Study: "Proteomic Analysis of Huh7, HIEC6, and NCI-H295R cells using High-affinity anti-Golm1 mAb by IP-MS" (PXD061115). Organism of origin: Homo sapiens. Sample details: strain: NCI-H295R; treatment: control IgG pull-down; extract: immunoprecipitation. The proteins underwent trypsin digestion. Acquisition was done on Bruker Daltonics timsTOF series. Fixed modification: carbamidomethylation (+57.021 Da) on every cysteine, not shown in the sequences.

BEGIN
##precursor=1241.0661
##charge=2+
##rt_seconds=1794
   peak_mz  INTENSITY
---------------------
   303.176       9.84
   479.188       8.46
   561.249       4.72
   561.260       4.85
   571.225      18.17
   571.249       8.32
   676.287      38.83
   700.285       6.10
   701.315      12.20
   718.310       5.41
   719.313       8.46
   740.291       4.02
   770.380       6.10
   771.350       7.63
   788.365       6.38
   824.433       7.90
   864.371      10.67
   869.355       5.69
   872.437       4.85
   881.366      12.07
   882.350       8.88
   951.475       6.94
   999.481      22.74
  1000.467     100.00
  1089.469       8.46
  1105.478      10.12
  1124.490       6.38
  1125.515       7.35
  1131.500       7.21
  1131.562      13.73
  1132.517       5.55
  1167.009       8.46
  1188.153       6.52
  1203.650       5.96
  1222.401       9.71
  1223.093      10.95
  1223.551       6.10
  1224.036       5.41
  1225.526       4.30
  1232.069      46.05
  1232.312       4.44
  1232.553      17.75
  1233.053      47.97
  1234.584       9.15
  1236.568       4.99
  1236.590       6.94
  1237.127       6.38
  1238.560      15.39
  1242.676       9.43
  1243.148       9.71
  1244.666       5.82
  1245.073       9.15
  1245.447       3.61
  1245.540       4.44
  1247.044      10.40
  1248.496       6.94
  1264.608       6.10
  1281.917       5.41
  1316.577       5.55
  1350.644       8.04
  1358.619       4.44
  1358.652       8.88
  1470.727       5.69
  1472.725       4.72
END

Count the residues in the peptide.
It has 20 residues.

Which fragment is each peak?
y2 = 303.18, y4 = 561.26, y5 = 676.29, y8 = 1000.47, y9 = 1131.50, y10 = 1245.54, y11 = 1358.65, b5 = 571.25, b6 = 718.31, b7 = 881.37, b10 = 1236.59, b11 = 1350.64, y6-H2O = 771.35, b9-H2O = 1105.48, p-H2O²⁺ = 1232.07, p-NH3²⁺ = 1232.55, p-NH3²⁺ isotope = 1233.05

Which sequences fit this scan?
EQQNAFYEILNMPNLN[+0.9840]EEQR
Est. probability: 98%

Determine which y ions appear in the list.
y2, y4, y5, y8, y9, y10 and y11.

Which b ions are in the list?
b5, b6, b7, b10 and b11.

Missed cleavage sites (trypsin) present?
The peptide contains none.

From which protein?
Immunoglobulin G-binding protein A (spa, P38507, Staphylococcus aureus), residues 161 to 180.